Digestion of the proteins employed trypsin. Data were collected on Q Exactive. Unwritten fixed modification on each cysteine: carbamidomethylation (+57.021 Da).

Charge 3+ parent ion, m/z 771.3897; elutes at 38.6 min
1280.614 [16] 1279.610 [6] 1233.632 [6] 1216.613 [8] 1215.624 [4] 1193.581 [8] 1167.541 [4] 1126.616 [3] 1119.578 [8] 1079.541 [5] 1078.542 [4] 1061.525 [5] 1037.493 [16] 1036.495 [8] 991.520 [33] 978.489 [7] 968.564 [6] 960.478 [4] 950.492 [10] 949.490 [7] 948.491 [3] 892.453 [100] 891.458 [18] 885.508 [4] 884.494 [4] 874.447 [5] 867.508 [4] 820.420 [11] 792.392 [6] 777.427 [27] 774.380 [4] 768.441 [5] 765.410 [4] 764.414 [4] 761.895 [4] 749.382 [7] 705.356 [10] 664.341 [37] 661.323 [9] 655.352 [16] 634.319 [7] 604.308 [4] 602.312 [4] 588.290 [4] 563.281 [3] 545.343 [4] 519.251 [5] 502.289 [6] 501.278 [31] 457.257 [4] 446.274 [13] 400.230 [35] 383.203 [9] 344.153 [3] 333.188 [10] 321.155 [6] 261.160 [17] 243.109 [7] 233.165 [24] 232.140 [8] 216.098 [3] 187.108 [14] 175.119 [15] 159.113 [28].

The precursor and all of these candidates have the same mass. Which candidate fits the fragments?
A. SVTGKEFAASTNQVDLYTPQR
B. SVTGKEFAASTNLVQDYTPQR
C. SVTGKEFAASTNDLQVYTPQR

Candidate A: SVTGKEFAASTNQVDLYTPQR.

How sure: 0.99
Fragment matches: 175.119 -> y1+ | 400.230 -> y3+ | 501.278 -> y4+ | 664.341 -> y5+ | 777.427 -> y6+ | 892.453 -> y7+ | 991.520 -> y8+ | 1119.578 -> y9+ | 1233.632 -> y10+ | 187.108 -> b2+ | 602.312 -> b6+ | 749.382 -> b7+ | 820.420 -> b8+ | 891.458 -> b9+ | 978.489 -> b10+ | 1079.541 -> b11+ | 1193.581 -> b12+ | 661.323 -> b13++ | 383.203 -> y3-NH3+ | 960.478 -> b10-H2O+ | 1061.525 -> b11-H2O+ | 588.290 -> b12-H2O++ | 159.113 -> a2+ | 950.492 -> a10+ | 216.098 -> internal-TN | 243.109 -> internal-NQ
Probably co-isolated: FLSDQGQM(+15.99)AVLTGR [z=2] - 232.140 -> y2+ | 261.160 -> b2+ | 333.188 -> y3+ | 446.274 -> y4+ | 545.343 -> y5+ | 948.491 -> y9+